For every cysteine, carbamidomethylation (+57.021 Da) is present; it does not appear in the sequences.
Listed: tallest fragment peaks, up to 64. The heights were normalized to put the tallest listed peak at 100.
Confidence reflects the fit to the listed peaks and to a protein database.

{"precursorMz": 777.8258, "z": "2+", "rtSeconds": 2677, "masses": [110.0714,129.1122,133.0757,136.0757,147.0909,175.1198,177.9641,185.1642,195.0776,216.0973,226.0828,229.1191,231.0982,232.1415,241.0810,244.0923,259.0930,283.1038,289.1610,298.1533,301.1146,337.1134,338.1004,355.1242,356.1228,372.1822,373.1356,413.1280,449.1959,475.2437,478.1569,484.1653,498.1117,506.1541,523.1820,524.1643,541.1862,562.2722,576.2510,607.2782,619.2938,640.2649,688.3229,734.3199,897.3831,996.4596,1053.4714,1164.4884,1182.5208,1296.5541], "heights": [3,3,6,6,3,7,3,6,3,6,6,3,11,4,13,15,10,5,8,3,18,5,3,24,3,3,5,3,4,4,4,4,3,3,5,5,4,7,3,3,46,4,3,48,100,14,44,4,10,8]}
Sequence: EENEGVYN[+0.9840]GSWGGR, very high
PTMs: deamidation on N8
Molecular formula: C65H91N19O26
Theoretical neutral mass: 1553.6383 Da
Mass error: -0.8 ppm
Share of listed intensity explained: 85%
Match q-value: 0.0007
Source protein: Alpha-aminoadipic semialdehyde dehydrogenase (ALDH7A1, P49419)
Protein positions: 49-62
Organism: Homo sapiens
Observed mass: 1553.637 Da
Order not fixed by the main ion series: none
Explained peaks:
y8: 897.3831
y7: 734.3199
y6: 619.2938
y10: 1053.4714
b3-H2O: 355.1242
internal NEG: 301.1146
internal EN: 244.0923
y9: 996.4596
b2-H2O: 241.0810
a2: 231.0982
b2: 259.0930
y11: 1182.5208
y12: 1296.5541
y3: 289.1610
y1: 175.1198
y5: 562.2722
internal EN-H2O: 226.0828
internal EN-CO: 216.0973
imm(Y): 136.0757
internal NEG-H2O: 283.1038
b3: 373.1356
b5-H2O: 541.1862
y2: 232.1415
y11-H2O: 1164.4884
b6-H2O: 640.2649
b4-H2O: 484.1653
y8^2+: 449.1959
y4: 475.2437
imm(R): 129.1122

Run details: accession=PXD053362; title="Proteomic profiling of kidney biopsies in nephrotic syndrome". Taxon: Homo sapiens. Sample details: material: laser-microdissected kidney biopsy tissue (FFPE); clinical group: idiopathic nephrotic syndrome. The digest was prepared with trypsin. Spectra were acquired by HCD fragmentation; the instrument was Orbitrap Exploris 480.